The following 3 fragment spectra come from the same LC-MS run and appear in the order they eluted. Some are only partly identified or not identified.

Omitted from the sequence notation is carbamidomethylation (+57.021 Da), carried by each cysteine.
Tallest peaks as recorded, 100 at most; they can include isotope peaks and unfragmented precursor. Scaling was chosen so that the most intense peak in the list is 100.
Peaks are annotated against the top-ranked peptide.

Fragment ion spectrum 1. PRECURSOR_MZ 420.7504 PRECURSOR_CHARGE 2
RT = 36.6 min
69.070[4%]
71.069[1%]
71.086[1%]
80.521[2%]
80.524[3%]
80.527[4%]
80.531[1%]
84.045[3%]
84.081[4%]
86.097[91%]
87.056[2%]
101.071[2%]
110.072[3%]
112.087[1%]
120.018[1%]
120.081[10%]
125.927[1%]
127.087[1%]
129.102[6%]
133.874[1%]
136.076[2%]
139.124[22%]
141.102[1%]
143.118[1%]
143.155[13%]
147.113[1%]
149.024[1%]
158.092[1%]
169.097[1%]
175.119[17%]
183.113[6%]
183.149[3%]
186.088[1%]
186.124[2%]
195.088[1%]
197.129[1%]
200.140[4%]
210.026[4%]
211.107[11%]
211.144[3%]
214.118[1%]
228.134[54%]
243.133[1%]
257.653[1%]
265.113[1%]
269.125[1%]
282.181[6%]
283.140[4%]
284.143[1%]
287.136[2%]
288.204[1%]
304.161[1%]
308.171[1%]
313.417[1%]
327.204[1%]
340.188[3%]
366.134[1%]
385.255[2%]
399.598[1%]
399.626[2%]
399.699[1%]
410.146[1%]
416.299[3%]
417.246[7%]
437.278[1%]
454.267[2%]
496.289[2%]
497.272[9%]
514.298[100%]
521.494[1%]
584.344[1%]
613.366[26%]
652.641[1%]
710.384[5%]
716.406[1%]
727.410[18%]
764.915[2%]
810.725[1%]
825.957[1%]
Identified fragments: 175.119 y1, 304.161 y2, 417.246 y3, 514.298 y4, 257.653 y4++, 613.366 y5, 727.410 y6, 228.134 b2, 327.204 b3, 158.092 y1-NH3, 287.136 y2-NH3, 496.289 y4-H2O, 497.272 y4-NH3, 710.384 y6-NH3, 211.107 b2-NH3, 200.140 a2, 183.149 internal-PL-CO, 186.124 internal-NV-CO, 197.129 internal-VP, 211.144 internal-PL, 214.118 internal-NV, 243.133 internal-LE, 340.188 internal-PLE, 84.045 Imm-E-H2O, 86.097 Imm-L/I, 87.056 Imm-N, 112.087 Imm-R-NH3
Match: INVPLER
Probability: 0.99
Lower-ranked matches: none

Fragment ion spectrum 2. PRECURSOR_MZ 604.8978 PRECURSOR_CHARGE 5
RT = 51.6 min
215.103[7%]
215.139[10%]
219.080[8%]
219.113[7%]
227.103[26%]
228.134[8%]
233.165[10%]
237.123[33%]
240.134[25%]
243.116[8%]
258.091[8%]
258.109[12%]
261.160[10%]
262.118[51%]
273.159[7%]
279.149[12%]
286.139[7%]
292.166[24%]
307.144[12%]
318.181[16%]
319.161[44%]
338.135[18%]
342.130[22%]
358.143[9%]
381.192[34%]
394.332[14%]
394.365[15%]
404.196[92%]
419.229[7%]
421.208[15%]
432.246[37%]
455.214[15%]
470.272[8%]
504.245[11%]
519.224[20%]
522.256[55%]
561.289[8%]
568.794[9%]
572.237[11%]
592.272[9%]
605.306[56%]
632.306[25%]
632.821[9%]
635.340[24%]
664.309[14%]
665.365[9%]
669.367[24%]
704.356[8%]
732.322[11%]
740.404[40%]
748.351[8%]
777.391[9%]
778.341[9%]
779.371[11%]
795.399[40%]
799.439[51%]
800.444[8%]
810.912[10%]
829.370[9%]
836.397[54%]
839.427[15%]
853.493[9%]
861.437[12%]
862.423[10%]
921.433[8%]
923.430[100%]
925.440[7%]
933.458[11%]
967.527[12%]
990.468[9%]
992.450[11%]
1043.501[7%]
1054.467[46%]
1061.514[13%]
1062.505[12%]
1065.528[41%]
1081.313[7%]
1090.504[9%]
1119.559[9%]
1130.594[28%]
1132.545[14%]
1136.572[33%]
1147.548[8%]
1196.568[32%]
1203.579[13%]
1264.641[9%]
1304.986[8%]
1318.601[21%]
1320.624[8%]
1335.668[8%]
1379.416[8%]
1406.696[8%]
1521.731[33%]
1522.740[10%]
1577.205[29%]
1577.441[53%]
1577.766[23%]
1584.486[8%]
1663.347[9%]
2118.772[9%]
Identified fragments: 319.161 y3, 432.246 y4, 561.289 y5, 795.399 y7, 1065.528 y9, 1136.572 y10, 568.794 y10++, 1264.641 y11, 632.821 y11++, 1335.668 y12, 1406.696 y13, 1521.731 y14, 810.912 y15++, 262.118 b3, 1043.501 b9, 522.256 b9++, 777.391 y7-H2O, 1119.559 y10-NH3, 258.109 internal-DAA, 286.139 internal-VDA, 318.181 internal-GFI, 358.143 internal-PEM, 419.229 internal-GFIT, 421.208 internal-YKE, 572.237 internal-PEMVD, 592.272 internal-PHEID, 1522.740 y14 M+1
Match: GFGFITYKEPEMVDAAQANRPHEIDGK
Probability: 0.99
Lower-ranked matches: none

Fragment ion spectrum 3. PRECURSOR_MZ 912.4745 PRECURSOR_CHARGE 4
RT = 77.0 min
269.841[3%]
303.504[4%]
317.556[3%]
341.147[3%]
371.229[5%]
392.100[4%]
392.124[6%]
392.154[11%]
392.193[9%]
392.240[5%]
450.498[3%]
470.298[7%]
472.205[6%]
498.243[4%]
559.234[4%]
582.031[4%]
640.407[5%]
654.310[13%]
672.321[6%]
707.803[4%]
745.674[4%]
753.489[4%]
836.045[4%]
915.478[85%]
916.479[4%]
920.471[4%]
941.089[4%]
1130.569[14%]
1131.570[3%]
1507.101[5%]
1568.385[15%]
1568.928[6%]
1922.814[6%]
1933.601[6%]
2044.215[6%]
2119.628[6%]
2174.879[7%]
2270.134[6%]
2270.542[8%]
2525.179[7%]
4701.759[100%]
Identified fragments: 915.478 y9, 1130.569 y11, 470.298 b5, 640.407 b7, 753.489 b8, 371.229 internal-GSLI, 472.205 internal-PSTAD, 559.234 internal-PSTADS, 916.479 y9 M+1, 1131.570 y11 M+1
Match: VGSLIAVLATPDEHWQEVAASAASLSQPSTADSIPK
Probability: 0.60
Lower-ranked matches: anything else - 0.40

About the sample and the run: Sample source (organism): Schistosoma mansoni. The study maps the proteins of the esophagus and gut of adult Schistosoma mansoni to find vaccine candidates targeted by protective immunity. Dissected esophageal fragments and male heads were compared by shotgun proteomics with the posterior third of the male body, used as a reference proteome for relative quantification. Sample conditions: material: esophageal fragment; time: adult, 45 days after mouse infection. The sample was digested using trypsin.